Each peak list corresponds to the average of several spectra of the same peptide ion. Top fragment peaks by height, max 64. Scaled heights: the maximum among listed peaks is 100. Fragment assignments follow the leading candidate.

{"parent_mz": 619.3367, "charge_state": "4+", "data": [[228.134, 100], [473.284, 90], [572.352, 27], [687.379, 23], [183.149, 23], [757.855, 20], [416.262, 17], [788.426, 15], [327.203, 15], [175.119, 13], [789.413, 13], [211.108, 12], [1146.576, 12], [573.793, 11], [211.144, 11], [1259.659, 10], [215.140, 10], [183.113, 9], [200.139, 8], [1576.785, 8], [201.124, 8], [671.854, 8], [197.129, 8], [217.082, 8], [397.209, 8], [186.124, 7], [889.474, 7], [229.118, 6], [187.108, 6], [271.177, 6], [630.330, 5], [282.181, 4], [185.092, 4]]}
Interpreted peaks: 175.119 -> y1, 183.149 -> internal-PI-28, 197.129 -> internal-VP, 200.139 -> a2, 201.124 -> internal-DL-28, 211.108 -> b2-17, 211.144 -> internal-PI, 215.140 -> internal-LT, 217.082 -> internal-TD, 228.134 -> b2, 229.118 -> internal-DL, 271.177 -> y2-17, 327.203 -> b3, 397.209 -> internal-PIGE, 416.262 -> y4, 473.284 -> y5, 572.352 -> y6, 687.379 -> y7, 788.426 -> y8, 889.474 -> y9
Candidate: LNVPIGEILHVGDDLTTDVGGAIR
Confidence: 90%
Alternative assignments: none
Mods: none
Monoisotopic mass: 2473.3177 Da
Bonds covered: 9 of 23
Species: Escherichia coli

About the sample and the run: The specimen is from Escherichia coli. Acquired with HCD fragmentation.